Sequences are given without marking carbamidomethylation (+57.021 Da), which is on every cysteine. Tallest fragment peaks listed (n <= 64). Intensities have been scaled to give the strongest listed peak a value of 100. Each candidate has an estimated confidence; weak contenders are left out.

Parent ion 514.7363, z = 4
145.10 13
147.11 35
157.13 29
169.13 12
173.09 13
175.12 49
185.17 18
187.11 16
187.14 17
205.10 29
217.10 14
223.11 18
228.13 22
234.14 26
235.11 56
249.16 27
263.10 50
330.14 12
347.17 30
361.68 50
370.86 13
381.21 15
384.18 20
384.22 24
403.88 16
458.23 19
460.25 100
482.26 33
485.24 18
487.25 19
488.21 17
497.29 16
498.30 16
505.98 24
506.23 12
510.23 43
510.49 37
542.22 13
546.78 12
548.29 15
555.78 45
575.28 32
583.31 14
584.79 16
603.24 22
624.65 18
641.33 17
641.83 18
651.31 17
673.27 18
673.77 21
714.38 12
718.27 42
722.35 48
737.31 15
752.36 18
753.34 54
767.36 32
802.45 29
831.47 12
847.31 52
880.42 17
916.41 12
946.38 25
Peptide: SREDDDEVHFDKTTFSK - 99%
Formula: C87H130N24O34; Calculated monoisotopic mass: 2054.9181 Da; Mass error: -1.0 ppm; Matched intensity: 34%; From protein: ATP-dependent RNA helicase MSS116, mitochondrial (MSS116, P15424); Protein positions: 73-89; Organism: Saccharomyces cerevisiae; Precursor neutral mass: 2054.916 Da
Fragment matches:
y(1) 147.11
y(2) 234.14
y(3) 381.21
y(4) 482.26
y(5) 583.31
y(8)(2+) 487.25
y(9)(2+) 555.78
y(9)(3+) 370.86
y(10)(3+) 403.88
y(12)(3+) 485.24
b(4) 488.21
b(5) 603.24
b(6) 718.27
b(7) 847.31
b(8) 946.38
b(9)(2+) 542.22
b(11)(2+) 673.27
b(12)(2+) 737.31
y(9)-H2O(2+) 546.78
precursor-H2O(4+) 510.23
precursor-NH3(4+) 510.49
b(11)(2+) isotope 673.77

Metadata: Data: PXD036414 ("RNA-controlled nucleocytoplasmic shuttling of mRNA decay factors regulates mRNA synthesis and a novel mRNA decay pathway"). Organism of origin: Saccharomyces cerevisiae. The protein sample was treated with trypsin for digestion. The fragmentation method was HCD, and the measurements were made on Q Exactive.